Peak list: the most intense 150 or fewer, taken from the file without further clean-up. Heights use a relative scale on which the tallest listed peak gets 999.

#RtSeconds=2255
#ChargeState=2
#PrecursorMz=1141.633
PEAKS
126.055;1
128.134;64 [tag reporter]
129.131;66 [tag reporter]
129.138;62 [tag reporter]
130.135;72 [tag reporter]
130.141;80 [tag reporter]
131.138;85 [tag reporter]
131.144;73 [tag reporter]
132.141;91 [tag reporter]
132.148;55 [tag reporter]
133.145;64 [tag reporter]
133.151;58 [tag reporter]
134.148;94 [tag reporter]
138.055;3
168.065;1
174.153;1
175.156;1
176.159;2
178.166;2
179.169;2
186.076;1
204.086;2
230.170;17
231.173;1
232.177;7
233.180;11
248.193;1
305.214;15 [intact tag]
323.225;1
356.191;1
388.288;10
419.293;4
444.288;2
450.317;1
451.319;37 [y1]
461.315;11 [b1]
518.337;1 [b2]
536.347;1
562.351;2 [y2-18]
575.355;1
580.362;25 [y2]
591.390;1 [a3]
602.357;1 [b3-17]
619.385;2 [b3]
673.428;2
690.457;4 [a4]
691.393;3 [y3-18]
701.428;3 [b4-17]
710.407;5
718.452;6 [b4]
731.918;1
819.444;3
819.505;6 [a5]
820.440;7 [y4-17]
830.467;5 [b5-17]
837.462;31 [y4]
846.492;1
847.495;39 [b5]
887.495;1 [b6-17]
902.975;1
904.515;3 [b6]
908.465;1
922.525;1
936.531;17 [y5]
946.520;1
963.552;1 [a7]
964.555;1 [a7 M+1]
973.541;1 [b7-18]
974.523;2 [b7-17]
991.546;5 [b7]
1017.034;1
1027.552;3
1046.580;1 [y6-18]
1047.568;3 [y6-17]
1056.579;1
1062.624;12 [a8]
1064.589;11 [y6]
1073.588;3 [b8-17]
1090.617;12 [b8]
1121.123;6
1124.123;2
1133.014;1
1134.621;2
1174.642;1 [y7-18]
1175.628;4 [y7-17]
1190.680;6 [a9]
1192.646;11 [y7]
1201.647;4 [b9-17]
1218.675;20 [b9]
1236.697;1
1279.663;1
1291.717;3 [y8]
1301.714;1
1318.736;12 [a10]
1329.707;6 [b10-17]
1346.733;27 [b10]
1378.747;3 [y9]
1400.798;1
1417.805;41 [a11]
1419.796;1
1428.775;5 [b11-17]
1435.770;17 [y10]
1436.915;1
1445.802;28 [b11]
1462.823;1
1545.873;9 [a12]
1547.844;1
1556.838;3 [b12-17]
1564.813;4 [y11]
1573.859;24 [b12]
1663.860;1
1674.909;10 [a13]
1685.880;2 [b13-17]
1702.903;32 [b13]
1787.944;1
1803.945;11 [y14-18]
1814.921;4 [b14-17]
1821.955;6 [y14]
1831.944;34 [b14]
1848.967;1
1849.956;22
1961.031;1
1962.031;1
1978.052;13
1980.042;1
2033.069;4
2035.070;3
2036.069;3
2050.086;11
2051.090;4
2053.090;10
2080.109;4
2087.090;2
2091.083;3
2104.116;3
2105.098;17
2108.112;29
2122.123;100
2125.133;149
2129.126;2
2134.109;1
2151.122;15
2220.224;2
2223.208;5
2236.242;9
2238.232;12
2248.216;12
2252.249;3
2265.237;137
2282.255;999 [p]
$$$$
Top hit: [TMTpro]-RGTVEGSVQQVQEEK[TMTpro] 99%
Theoretical neutral mass: 2281.2523 Da
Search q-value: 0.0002
Protein match: PHD finger protein 24 (Phf24, A0A8I6GMB9)
Species: Rattus norvegicus
Observed mass: 2281.251 Da
Order taken from the database: none

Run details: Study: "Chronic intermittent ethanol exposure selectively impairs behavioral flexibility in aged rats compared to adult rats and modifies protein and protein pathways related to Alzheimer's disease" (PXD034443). Sample organism: Rattus norvegicus. Sample details: material: hippocampus; time: aged (70 weeks old at start); tmt mix: ethanol gavage and water gavage rats; fraction: 17. Proteolysis: trypsin. Instrument | Q Exactive HF.